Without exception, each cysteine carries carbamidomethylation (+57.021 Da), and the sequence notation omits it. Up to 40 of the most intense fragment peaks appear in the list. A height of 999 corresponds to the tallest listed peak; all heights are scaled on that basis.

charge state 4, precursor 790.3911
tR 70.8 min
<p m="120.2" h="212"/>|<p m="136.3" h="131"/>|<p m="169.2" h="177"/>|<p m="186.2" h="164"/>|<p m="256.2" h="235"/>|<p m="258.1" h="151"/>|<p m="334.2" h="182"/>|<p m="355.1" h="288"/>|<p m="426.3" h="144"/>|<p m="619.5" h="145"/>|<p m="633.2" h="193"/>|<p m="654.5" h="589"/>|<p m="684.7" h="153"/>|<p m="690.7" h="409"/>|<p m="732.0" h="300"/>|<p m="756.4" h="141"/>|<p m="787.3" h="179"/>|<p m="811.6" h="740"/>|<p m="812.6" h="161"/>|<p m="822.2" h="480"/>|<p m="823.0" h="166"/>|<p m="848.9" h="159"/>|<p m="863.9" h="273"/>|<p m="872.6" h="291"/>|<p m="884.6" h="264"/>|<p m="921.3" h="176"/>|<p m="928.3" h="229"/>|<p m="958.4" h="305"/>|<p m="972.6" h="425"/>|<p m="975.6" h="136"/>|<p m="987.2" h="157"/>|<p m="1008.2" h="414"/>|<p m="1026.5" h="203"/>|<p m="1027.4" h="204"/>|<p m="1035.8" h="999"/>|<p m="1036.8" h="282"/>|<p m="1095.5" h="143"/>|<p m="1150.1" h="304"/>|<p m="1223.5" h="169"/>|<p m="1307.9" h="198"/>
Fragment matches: 120.2: imm F; 136.3: imm Y; 169.2: b2-NH3; 186.2: b2; 654.5: y12++; 690.7: y19+++; 787.3: b16++; 822.2: y15++; 872.6: y16++ or y24+++; 958.4: y9 or y27+++; 987.2: y18++; 1026.5: y19-H2O++; 1035.8: y19++; 1095.5: y10; 1223.5: y22++; 1307.9: y12 or y24++
Candidate: GQTGLSVAFDLPTQTGYDPDHELARGEVGK [0.90]
PTMs: none; Share of listed intensity explained: 45%; Bond coverage: 8 of 29; Protein: Protein meaA (KEC54_01200, A0AAX3WFR7); Order not fixed by the main ion series: G1-Q2, T3-A8, F9-L11, T13-T15, Y17-D18, P19-D20, H21-K30

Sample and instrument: Species: Methylorubrum extorquens PA1. Sample conditions: strain: PA1; material: bacterial cells. The proteins had been digested by trypsin. Run on Orbitrap Fusion, fragmented with HCD. Expect fragment mass errors of up to 0.5 m/z.